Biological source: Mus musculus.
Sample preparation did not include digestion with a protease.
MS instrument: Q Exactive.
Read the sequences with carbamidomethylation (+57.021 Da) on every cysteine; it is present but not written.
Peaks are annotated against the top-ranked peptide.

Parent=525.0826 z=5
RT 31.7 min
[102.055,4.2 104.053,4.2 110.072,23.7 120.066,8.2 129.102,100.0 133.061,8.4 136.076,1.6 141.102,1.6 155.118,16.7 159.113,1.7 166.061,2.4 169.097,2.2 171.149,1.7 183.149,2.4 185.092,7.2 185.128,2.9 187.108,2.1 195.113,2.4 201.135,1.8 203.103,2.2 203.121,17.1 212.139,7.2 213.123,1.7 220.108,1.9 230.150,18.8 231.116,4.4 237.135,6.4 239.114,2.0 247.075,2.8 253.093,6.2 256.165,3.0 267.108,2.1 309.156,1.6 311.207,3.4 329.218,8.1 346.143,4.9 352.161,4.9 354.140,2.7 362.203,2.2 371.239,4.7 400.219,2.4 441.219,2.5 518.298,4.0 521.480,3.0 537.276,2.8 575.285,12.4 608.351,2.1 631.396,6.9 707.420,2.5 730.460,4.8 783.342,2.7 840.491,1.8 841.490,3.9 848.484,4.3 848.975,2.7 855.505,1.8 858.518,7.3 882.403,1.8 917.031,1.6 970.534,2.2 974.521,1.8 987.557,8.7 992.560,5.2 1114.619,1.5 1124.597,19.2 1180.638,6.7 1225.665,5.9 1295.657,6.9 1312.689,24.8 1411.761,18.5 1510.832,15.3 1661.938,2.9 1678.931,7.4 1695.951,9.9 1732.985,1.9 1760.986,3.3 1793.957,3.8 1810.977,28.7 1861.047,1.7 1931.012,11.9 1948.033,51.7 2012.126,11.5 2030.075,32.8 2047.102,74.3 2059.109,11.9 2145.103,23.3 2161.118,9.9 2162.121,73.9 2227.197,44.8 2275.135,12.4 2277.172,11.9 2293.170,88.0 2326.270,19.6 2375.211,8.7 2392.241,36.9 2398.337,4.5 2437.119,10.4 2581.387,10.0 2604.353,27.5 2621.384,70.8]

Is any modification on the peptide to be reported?
No, none.

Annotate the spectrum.
133.061 [y1], 362.203 [y3], 730.460 [y6], 858.518 [y7], 987.557 [y8], 1225.665 [y10], 1312.689 [y11], 1411.761 [y12], 1510.832 [y13], 1695.951 [y15], 848.484 [y15^2+], 1810.977 [y16], 1948.033 [y17], 974.521 [y17^2+], 2047.102 [y18], 2162.121 [y19], 2293.170 [y20], 2392.241 [y21], 230.150 [b2], 329.218 [b3], 575.285 [b5], 841.490 [y7-NH3], 970.534 [y8-NH3], 1295.657 [y11-NH3], 1678.931 [y15-NH3], 1793.957 [y16-NH3], 1931.012 [y17-NH3], 2030.075 [y18-NH3], 2145.103 [y19-NH3], 2375.211 [y21-NH3], 212.139 [b2-H2O], 213.123 [b2-NH3], 311.207 [b3-H2O], 521.480 [parent-H2O^5+], 2621.384 [parent], 159.113 [VS-CO internal], 169.097 [VS-H2O internal], 187.108 [VS internal], 203.121 [VM-CO internal], 231.116 [VM internal], 237.135 [VH internal], 239.114 [TH internal], 247.075 [MD internal], 253.093 [HD internal], 267.108 [HE internal], 346.143 [VMD internal], 352.161 [DVH internal], 371.239 [LRT internal], 400.219 [DGKV internal], 102.055 [imm(E)], 104.053 [imm(M)], 110.072 [imm(H)]

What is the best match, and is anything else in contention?
TKVMDVHDGKVVSTHEQVLRTKN (firm, 99%)

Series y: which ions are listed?
y1, y3, y6, y7, y8, y10, y11, y12, y13, y15, y16, y17, y18, y19, y20 and y21.

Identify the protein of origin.
Keratin, type I cytoskeletal 14 (Krt14, Q61781), residues 462 to 484 (shared; other genes: 1).

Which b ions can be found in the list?
b2, b3 and b5.